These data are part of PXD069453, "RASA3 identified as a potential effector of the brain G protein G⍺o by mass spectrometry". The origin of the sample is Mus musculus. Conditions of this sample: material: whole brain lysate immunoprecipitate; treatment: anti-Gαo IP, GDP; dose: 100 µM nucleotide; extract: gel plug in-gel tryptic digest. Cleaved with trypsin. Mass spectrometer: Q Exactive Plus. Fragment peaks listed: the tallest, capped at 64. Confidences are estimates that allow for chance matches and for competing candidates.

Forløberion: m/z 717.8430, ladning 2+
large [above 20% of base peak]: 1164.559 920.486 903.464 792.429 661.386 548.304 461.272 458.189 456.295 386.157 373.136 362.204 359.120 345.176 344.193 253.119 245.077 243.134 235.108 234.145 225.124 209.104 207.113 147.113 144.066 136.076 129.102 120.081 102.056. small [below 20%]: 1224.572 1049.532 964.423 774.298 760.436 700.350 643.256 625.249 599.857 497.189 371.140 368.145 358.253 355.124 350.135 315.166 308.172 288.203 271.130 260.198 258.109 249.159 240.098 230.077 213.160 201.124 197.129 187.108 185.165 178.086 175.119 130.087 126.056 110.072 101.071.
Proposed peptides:
  [Acetyl]-EVDEQMLSVQSK	40%
Ion assignments:
101.07: Q immonium
102.06: E immonium
129.10: y1-H2O
130.09: y1-NH3
144.07: a1
147.11: y1
187.11: internal SV
201.12: internal LS
234.15: y2
240.10: internal EQ-H2O
243.13: a2
245.08: internal DE
253.12: b2-H2O
258.11: internal EQ
271.13: b2
315.17: internal SVQ
344.19: y3-H2O
345.18: y3-NH3
355.12: internal DEQ-H2O
362.20: y3
368.15: b3-H2O
373.14: internal DEQ
386.16: b3
461.27: y4
497.19: b4-H2O
548.30: y5
625.25: b5-H2O
643.26: b5
661.39: y6
774.30: b6
792.43: y7
903.46: y8-NH3
920.49: y8
1049.53: y9
1164.56: y10